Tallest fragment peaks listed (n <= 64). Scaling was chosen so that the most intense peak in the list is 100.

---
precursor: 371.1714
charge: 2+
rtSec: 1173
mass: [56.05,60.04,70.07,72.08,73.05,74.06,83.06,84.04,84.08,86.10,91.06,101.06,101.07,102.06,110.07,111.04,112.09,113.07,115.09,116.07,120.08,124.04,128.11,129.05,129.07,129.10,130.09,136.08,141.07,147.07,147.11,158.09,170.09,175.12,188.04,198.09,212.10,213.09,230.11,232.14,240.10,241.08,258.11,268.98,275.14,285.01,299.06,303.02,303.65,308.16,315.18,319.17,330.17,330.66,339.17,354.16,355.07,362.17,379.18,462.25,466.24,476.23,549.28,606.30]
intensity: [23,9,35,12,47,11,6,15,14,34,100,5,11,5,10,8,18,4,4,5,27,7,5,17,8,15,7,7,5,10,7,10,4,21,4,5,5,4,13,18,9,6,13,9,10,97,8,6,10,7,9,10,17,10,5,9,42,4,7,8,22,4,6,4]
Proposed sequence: AGM[+15.9949]FSGR
Probability correct: 0.90
Also possible: nothing close
Mods: oxidation on M3
Monoisotopic mass: 740.3276 Da
Error: +0.9 ppm
Cleavages seen: 5 of 6
From protein: Oxysterol-binding protein homolog 3 (OSH3, P38713)
Position in protein: 837-843
Neutral mass: 740.328 Da
Stretches of unproven order: A1-G2
Interpreted peaks: [(175.12, "y1"), (232.14, "y2"), (319.17, "y3"), (466.24, "y4"), (129.07, "b2"), (158.09, "y1-NH3"), (549.28, "y5-CH4SO"), (606.30, "y6-CH4SO"), (212.10, "b3-CH4SO"), (101.07, "a2"), (339.17, "precursor-CH4SO++"), (362.17, "precursor-H2O++"), (60.04, "S immonium"), (112.09, "R-NH3 immonium"), (120.08, "F immonium")]

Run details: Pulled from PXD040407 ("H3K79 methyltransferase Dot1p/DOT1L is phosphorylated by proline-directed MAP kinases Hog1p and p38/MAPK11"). Sample origin: Saccharomyces cerevisiae. Recorded for this sample: material: purified Dot1p protein (gel band). Proteins were cut into peptides with trypsin. The instrument in this experiment was Q Exactive HF.